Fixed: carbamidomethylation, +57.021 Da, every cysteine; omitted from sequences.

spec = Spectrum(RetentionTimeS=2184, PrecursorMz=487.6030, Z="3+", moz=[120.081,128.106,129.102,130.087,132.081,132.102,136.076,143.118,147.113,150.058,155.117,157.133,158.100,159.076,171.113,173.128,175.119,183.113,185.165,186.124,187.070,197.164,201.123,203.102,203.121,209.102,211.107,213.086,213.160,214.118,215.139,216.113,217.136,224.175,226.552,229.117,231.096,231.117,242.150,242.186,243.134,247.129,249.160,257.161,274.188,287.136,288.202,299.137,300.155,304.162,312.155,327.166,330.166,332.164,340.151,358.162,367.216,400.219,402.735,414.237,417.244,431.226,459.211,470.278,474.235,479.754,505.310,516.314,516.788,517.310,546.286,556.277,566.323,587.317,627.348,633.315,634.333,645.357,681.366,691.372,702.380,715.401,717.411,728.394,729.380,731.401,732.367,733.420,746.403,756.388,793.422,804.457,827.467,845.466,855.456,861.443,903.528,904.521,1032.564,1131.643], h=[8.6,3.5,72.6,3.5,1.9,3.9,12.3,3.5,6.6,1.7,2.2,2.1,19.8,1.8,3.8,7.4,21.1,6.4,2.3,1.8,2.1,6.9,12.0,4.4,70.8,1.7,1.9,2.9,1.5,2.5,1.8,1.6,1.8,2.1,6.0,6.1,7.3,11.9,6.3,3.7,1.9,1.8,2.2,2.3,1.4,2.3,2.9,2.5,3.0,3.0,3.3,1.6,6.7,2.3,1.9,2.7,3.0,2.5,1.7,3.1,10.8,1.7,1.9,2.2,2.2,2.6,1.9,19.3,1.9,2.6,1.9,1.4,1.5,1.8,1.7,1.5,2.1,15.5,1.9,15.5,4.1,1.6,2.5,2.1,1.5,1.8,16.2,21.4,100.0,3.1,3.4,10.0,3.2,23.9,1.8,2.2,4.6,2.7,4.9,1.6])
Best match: VTEVEVIGETTKR (prob. 99%)
Modifications: none; Error: -0.7 ppm; Bonds covered: 9 of 12; Protein: DNA gyrase subunit B (gyrB, H9UCD7); Protein's organism: Fervidobacterium pennivorans; Measured neutral mass: 1459.787 Da
Marked peaks:
| m/z | ion |
|---|---|
| 175.12 | y1 |
| 505.31 | y4 |
| 691.37 | y6 |
| 804.46 | y7 |
| 402.74 | y7 2+ |
| 903.53 | y8 |
| 1032.56 | y9 |
| 516.79 | y9 2+ |
| 1131.64 | y10 |
| 566.32 | y10 2+ |
| 681.37 | y12 2+ |
| 201.12 | b2 |
| 330.17 | b3 |
| 183.11 | b2-H2O |
| 312.16 | b3-H2O |
| 173.13 | a2 |

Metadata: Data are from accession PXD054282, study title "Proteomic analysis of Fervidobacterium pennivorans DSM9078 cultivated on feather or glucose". Organism of origin: Fervidobacterium pennivorans DSM 9078. Sample conditions: strain: DSM 9078; genome: CP003260. Digested with trypsin. MS/MS acquired on Orbitrap Exploris 480.